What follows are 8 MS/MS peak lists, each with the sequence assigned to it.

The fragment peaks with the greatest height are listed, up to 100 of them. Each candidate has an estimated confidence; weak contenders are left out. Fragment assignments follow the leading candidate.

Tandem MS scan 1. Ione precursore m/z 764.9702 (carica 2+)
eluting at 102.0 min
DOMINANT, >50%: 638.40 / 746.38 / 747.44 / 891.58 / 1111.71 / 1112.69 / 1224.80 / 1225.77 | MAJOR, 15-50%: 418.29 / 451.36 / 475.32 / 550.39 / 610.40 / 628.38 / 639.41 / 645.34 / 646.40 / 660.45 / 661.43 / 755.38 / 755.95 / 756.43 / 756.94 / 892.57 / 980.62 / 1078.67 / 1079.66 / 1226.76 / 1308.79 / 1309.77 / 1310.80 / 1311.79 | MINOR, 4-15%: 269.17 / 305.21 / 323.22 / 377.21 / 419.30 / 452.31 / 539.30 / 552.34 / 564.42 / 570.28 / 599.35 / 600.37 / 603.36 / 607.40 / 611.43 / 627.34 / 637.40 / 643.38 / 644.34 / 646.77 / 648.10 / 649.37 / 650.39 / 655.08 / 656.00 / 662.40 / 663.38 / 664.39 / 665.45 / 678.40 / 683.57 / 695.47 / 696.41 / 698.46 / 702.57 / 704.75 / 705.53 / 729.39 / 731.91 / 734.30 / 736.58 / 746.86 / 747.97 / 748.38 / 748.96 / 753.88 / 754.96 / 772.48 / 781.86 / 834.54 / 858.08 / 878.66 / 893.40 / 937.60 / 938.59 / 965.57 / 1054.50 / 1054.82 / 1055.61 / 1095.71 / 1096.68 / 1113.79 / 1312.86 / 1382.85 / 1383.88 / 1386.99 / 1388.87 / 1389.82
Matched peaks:
b(1) 418.29
b(1) M+1 419.30
y(1) 451.36
y(1) M+1 452.31
b(2) 475.32
y(2) 564.42
a(3) 610.40
b(3) 638.40
b(3) M+1 639.41
y(3)-NH3 678.40
y(3) 695.47
y(3) M+1 696.41
p-H2O++ 755.95
b(5) 834.54
y(5) 891.58
y(5) M+1 892.57
a(6) 937.60
b(6) 965.57
b(7) 1078.67
b(7) M+1 1079.66
y(7) 1111.71
y(7) M+1 1112.69
Putative peptide: [+304.2054]-IGYPVMIK[+304.2054] (confidence 0.95)
Elemental formula: C58[13C]14H121N15[15N]2O16S
Theoretical neutral mass: 1527.9308 Da
Precursor error: -3.3 ppm

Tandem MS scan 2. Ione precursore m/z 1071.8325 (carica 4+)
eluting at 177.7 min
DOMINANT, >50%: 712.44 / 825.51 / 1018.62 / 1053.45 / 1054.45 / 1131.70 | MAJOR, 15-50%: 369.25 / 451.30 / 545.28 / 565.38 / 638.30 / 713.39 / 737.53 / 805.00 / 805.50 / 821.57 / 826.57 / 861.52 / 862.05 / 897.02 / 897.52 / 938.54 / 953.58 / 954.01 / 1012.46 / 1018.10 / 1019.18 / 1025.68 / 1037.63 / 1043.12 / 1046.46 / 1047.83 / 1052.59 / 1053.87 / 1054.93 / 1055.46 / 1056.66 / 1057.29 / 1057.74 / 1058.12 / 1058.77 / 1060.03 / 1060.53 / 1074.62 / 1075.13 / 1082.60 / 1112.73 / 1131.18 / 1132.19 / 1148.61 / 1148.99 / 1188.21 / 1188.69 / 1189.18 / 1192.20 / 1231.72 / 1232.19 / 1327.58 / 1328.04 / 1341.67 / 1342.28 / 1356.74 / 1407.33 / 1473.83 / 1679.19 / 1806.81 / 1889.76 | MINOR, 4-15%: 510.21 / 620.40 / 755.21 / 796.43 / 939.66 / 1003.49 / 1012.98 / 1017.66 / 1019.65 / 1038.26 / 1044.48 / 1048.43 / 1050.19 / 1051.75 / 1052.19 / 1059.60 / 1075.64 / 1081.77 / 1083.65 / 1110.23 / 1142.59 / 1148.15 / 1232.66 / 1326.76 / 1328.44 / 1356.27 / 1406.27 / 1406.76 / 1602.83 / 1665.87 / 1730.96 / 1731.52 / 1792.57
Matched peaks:
b(1)++ 369.25
y(1) 451.30
y(2) 565.38
y(3) 712.44
y(3) M+1 713.39
b(1) 737.53
b(10)++ 805.00
y(4) 825.51
y(4) M+1 826.57
b(11)++ 861.52
b(12)++ 897.52
y(5) 938.54
y(5) M+1 939.66
b(13)++ 954.01
y(15)++ 1012.46
b(14)++ 1018.10
y(6) 1025.68
b(15)++ 1074.62
y(7) 1082.60
y(7) M+1 1083.65
b(16)++ 1131.18
b(17)++ 1188.21
b(18)++ 1231.72
y(9) 1326.76
b(20)++ 1341.67
b(21)++ 1406.76
y(10) 1473.83
y(11) 1602.83
Putative peptide: [+304.2054]-K[+304.2054]PPTFGDASVIALELLNSGYEFDEGSIIFNK[+304.2054] (confidence 0.99)
Elemental formula: C176[13C]21H307N44[15N]3O58
Theoretical neutral mass: 4283.3134 Da
Precursor error: -2.9 ppm
Species: Homo sapiens

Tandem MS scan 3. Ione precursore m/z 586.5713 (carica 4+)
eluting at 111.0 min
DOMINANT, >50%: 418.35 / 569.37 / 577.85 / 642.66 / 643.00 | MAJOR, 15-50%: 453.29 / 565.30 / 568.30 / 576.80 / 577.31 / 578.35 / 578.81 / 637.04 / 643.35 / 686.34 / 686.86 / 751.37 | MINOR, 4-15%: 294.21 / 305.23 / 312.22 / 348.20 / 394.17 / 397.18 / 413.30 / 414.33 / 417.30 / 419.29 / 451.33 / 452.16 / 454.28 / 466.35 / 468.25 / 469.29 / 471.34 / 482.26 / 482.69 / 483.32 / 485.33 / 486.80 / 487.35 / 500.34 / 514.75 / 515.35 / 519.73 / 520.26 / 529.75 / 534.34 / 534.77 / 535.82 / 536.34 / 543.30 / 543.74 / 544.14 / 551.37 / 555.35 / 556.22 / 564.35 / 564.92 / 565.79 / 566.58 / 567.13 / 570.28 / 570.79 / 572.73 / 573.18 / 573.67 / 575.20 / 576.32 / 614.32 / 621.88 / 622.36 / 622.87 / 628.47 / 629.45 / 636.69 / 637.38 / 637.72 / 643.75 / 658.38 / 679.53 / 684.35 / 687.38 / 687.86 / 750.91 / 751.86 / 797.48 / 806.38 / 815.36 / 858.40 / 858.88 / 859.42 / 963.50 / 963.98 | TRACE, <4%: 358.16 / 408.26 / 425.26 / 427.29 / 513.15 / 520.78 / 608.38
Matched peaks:
b(1) 418.35
b(1) M+1 419.29
a(2) 487.35
b(2) 515.35
y(10)++ 565.30
y(5)-NH3 576.32
y(11)++ 621.88
b(3) 628.47
y(17)+++ 643.00
y(12)++ 686.34
y(13)++ 751.37
y(15)++ 858.88
Putative peptide: [+304.2054]-IPLSQEEITLQGHAFEAR (confidence 0.90)
Elemental formula: C97[13C]7H167N28[15N]O32
Theoretical neutral mass: 2342.2537 Da
Precursor error: +1.0 ppm
Species: Homo sapiens

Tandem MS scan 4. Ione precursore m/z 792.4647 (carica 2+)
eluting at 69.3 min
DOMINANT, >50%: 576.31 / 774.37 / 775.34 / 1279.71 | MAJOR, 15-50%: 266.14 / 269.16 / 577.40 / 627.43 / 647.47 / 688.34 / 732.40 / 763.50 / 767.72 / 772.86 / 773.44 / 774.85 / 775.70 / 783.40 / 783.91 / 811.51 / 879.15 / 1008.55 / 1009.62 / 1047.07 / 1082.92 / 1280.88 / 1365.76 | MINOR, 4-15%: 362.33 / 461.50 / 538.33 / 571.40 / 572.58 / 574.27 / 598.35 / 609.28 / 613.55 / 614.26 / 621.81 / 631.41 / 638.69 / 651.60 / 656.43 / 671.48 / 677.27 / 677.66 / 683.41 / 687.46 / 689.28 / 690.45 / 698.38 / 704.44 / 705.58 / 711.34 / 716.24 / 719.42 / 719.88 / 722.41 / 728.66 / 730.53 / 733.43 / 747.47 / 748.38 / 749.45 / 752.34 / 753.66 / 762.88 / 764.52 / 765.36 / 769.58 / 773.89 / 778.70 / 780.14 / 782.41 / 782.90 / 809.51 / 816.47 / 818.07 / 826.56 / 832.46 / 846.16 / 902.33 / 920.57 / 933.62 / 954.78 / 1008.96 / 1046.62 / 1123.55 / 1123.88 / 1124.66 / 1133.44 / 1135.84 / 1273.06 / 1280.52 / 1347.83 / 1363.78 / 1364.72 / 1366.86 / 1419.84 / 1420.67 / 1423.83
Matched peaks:
b(1) 362.33
b(2) 461.50
y(2) 538.33
b(3) 576.31
b(3) M+1 577.40
b(4) 647.47
y(3) 651.60
a(5) 747.47
y(4) 752.34
p-H2O++ 783.40
y(5) 809.51
b(6) 832.46
y(6)-NH3 920.57
b(7) 933.62
y(7) 1008.55
b(8) 1046.62
y(8) 1123.55
Putative peptide: [+304.2054]-GVDAQGTLSK[+304.2054] (confidence 0.99)
Elemental formula: C54[13C]14H118N18[15N]2O22
Theoretical neutral mass: 1582.9140 Da
Precursor error: +0.5 ppm
Species: Homo sapiens

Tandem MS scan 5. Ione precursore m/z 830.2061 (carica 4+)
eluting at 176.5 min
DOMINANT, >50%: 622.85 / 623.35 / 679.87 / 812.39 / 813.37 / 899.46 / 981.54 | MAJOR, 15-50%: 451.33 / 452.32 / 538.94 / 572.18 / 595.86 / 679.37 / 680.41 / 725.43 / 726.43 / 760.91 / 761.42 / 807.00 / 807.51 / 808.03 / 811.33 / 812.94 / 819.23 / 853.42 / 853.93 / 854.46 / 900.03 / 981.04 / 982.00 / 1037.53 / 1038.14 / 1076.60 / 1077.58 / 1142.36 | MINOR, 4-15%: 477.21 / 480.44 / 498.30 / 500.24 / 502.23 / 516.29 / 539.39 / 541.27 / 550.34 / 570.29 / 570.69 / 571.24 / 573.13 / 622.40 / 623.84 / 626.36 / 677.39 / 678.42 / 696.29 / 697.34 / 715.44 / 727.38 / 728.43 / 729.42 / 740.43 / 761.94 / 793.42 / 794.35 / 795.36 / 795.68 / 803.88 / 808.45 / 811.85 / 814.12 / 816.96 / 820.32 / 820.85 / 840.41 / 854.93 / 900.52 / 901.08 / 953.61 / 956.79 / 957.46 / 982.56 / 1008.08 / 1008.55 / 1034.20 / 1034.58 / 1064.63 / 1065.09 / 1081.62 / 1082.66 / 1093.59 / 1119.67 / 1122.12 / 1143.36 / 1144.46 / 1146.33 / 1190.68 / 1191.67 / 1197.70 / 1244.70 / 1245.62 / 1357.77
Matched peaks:
y(1) 451.33
b(1) 452.32
y(2) 550.34
b(3) 677.39
y(4) 793.42
y(4) M+1 794.35
y(11)++ 807.00
b(4) 840.41
b(11)++ 853.93
y(13)++ 899.46
b(5) 953.61
y(14)++ 981.54
b(14)++ 1008.08
y(15)++ 1037.53
b(15)++ or b(6)-NH3 1064.63
y(6) 1076.60
y(6) M+1 1077.58
b(6) 1081.62
b(6) M+1 1082.66
y(7) 1190.68
y(7) M+1 1191.67
b(7) 1244.70
b(8) 1357.77
Putative peptide: [+304.2054]-FPQYLQYLYQGPIVLNPWDQVK[+304.2054] (confidence 0.99)
Elemental formula: C146[13C]14H237N35[15N]2O39
Theoretical neutral mass: 3316.8110 Da
Precursor error: -4.7 ppm
Species: Bos taurus

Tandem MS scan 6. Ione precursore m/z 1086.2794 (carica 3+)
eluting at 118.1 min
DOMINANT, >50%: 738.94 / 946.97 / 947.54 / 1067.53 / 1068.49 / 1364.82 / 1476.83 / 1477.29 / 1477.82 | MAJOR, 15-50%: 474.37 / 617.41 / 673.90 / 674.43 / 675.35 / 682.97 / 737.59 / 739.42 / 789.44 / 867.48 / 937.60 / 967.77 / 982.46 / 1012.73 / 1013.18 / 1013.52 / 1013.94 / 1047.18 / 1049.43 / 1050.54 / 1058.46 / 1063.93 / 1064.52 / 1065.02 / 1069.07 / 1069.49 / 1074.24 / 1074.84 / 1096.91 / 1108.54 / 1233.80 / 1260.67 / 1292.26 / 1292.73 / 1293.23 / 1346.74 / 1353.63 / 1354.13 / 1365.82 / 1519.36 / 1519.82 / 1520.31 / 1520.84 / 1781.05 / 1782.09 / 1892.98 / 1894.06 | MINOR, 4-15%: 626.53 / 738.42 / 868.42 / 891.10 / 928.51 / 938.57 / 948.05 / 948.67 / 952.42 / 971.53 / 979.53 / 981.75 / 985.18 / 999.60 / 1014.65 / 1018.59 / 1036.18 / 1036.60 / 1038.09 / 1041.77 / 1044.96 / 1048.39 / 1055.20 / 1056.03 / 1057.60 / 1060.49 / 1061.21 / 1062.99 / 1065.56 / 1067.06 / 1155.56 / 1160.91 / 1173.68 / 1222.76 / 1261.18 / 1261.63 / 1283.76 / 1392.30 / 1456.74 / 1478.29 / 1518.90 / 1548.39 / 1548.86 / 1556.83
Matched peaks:
y(4) 474.37
b(6)++ 626.53
y(6) 674.43
y(6) M+1 675.35
b(7)++ 682.97
b(1) 737.59
b(1) M+1 738.42
y(11)++ 738.94
y(7) 789.44
b(11)++ 891.10
b(3) 937.60
b(3) M+1 938.57
y(15)++ 946.97
b(14)++ or b(4)-H2O 1018.59
b(4) 1036.60
y(19)++ 1160.91
b(6)-H2O 1233.80
y(21)++ 1260.67
b(16)++ 1292.26
b(7) 1364.82
b(7) M+1 1365.82
b(18)++ 1392.30
y(11) 1476.83
b(9) 1518.90
b(11) 1781.05
b(11) M+1 1782.09
y(15) 1892.98
y(15) M+1 1894.06
Putative peptide: [+304.2054]-K[+304.2054]AEVNTIPGFDGVVK[+304.2054]DAEEAVR (confidence 0.99)
Elemental formula: C123[13C]21H238N37[15N]3O44
Theoretical neutral mass: 3255.8231 Da
Precursor error: -2.1 ppm
Species: Homo sapiens

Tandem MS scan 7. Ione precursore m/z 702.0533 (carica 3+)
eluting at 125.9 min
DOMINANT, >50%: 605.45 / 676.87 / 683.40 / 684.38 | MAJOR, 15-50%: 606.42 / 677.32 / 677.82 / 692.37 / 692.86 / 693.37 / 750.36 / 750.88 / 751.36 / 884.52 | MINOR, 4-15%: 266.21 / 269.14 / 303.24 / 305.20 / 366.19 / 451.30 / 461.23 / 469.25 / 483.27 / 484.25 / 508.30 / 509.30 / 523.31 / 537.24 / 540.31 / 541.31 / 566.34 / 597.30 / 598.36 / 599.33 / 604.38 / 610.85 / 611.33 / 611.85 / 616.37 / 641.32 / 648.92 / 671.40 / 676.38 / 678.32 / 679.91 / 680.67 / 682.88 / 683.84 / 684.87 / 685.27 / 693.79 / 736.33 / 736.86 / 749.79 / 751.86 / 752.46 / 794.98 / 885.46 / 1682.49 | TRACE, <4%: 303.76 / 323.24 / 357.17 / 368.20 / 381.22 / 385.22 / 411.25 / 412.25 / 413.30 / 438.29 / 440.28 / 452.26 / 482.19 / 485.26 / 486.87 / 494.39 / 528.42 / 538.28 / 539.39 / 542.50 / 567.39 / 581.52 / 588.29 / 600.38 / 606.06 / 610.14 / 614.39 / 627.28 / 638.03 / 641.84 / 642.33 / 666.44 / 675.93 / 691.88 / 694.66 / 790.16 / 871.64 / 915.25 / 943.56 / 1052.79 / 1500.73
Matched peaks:
y(3)++ 303.24
y(1) 451.30
y(6)++ 469.25
y(2) 508.30
b(2)-H2O 597.30
b(2)-NH3 598.36
b(2)-NH3 M+1 599.33
y(3) 605.45
y(8)++ 610.85
b(8)++ 641.32
b(9)++ 676.87
b(10)++ 750.36
b(5) 884.52
b(5) M+1 885.46
Putative peptide: [+304.2054]-M[+15.9949]YGVLPWNAFPGK[+304.2054] (confidence 0.99)
Elemental formula: C86[13C]14H150N22[15N]2O23S
Theoretical neutral mass: 2103.1437 Da
Precursor error: -2.7 ppm
Species: Homo sapiens

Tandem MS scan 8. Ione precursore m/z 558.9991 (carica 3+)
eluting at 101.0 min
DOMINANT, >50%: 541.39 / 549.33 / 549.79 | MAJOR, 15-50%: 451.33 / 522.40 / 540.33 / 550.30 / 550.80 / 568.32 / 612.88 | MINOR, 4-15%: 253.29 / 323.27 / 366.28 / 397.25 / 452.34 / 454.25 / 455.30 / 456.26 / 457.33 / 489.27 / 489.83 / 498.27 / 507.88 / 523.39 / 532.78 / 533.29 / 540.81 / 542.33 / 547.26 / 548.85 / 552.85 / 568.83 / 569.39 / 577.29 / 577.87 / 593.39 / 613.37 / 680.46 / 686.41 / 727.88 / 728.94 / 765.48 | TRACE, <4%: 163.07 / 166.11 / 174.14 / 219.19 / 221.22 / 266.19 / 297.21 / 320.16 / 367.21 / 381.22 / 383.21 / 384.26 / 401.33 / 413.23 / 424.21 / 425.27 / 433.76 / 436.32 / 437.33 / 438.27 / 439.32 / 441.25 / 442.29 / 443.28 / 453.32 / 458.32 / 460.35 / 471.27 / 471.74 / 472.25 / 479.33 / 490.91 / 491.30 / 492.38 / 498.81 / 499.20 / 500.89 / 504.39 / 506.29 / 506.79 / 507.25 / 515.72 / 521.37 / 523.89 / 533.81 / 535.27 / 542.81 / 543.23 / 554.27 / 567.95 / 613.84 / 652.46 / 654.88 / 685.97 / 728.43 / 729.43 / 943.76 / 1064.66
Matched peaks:
y(1) 451.33
b(6)-H2O++ 489.27
y(2) 522.40
y(2) M+1 523.39
b(7)-H2O++ 532.78
b(8)-H2O++ 568.32
b(8)++ 577.29
y(3) 593.39
b(3) 652.46
y(4) 680.46
b(4) 765.48
Putative peptide: [+304.2054]-FTVLTESAAK[+304.2054] (confidence 0.90)
Elemental formula: C62[13C]14H127N17[15N]2O22
Theoretical neutral mass: 1673.9813 Da
Precursor error: -3.5 ppm
Species: Homo sapiens

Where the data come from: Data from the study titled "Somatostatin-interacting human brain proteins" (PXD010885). Taxonomy: Homo sapiens. The protease here was trypsin. For these measurements the instrument was Orbitrap Fusion ETD and fragmentation was done by CID. Low-resolution MS/MS; allow 0.5 m/z on fragment masses.